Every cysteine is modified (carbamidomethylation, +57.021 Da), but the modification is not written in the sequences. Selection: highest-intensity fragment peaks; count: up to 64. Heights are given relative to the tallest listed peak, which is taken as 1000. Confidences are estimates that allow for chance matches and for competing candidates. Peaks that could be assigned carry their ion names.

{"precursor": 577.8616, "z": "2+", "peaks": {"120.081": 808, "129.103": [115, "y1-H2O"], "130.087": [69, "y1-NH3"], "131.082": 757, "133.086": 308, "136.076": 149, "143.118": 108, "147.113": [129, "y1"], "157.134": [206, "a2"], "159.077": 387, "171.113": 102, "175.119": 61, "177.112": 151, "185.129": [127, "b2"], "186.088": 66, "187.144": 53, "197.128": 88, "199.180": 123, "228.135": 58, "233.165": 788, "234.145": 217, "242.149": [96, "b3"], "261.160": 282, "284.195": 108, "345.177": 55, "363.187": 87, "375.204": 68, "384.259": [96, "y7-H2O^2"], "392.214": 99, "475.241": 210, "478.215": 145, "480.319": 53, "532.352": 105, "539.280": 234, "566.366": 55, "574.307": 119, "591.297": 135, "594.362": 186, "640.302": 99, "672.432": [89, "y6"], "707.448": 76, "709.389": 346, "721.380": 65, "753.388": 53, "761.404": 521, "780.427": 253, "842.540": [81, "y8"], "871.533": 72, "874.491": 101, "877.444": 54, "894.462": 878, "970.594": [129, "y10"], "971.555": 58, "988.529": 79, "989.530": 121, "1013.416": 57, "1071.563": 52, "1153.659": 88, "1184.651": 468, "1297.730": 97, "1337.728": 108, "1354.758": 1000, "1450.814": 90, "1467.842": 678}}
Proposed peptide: LAGAGIVAILEK
Confidence: 90%
PTMs: none; Molecular formula: C53H95N13O15; Bonds covered: 5 of 11; Measured neutral mass: 1153.709 Da; Order taken from the database: L1-A2, G5-I6, V7-E11

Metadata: The sample was sourced from Arabidopsis thaliana. Recorded for this sample: strain: Col-0; material: root; treatment: biotin 150 µM, 1 h; extract: streptavidin pull-down of biotinylated proteins. Digestion of the proteins employed trypsin. The instrument used was Q Exactive HF. Note that fragments of known charge are reported as if singly charged.